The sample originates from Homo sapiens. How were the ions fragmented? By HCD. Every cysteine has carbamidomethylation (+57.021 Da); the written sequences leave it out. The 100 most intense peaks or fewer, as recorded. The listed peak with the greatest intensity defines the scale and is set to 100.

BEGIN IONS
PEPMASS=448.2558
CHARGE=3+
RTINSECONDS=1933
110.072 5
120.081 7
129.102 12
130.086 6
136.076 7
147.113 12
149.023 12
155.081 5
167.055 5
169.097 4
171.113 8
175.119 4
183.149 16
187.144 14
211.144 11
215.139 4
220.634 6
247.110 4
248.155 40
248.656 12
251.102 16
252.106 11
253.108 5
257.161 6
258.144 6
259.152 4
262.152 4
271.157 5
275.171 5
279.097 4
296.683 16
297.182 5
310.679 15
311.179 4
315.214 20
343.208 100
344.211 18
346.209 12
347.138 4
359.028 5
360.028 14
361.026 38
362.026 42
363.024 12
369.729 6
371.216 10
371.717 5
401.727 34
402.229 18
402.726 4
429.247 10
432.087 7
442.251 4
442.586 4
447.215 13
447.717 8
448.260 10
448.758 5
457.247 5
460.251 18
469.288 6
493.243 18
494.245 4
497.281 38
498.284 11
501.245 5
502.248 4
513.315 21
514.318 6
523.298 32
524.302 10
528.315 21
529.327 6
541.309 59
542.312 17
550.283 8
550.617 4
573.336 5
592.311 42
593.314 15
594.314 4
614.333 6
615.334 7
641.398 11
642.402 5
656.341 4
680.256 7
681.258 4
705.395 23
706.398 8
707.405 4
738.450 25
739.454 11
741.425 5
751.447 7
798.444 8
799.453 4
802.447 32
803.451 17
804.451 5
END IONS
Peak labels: y1-H2O 129.102 | y1-NH3 130.086 | y1 147.113 | internal PL-CO 183.149 | internal PL 211.144 | b4 2+ 220.634 | internal VM[Oxidation] 247.110 | y2-H2O 257.161 | y2-NH3 258.144 | b5-H2O 2+ 262.152 | b5 2+ 271.157 | y2 275.171 | b6-H2O 2+ 310.679 | b6-H2O 2+ M+1 311.179 | a3 315.214 | b3 343.208 | b3 M+1 344.211 | y3 346.209 | internal M[Oxidation]AQ 347.138 | y7-CH4SO 2+ 369.729 | y7 2+ 401.727 | y7 2+ M+1 402.229 | y4-CH4SO 429.247 | prec-H2O 3+ 442.251 | prec-H2O 3+ M+1 442.586 | internal PLVM[Oxidation] 457.247 | y4 493.243 | y4 M+1 494.245 | a5 513.315 | a5 M+1 514.318 | b5-H2O 523.298 | b5-H2O M+1 524.302 | y5-CH4SO 528.315 | b5 541.309 | b5 M+1 542.312 | y5 592.311 | y5 M+1 593.314 | y5 M+2 594.314 | y6-CH4SO 641.398 | y6-CH4SO M+1 642.402 | internal PLVM[Oxidation]AQ 656.341 | y6 705.395 | y6 M+1 706.398 | y6 M+2 707.405 | y7-CH4SO 738.450 | y7-CH4SO M+1 739.454 | b7 751.447 | y7 802.447 | y7 M+1 803.451 | y7 M+2 804.451
Putative peptide: RSVPTPLVM[Oxidation]AQK (99%)
Formula: C58H103N17O17S
Protein's organism: Homo sapiens
Neutral mass: 1341.746 Da
Residues the ladder does not order: R1-V3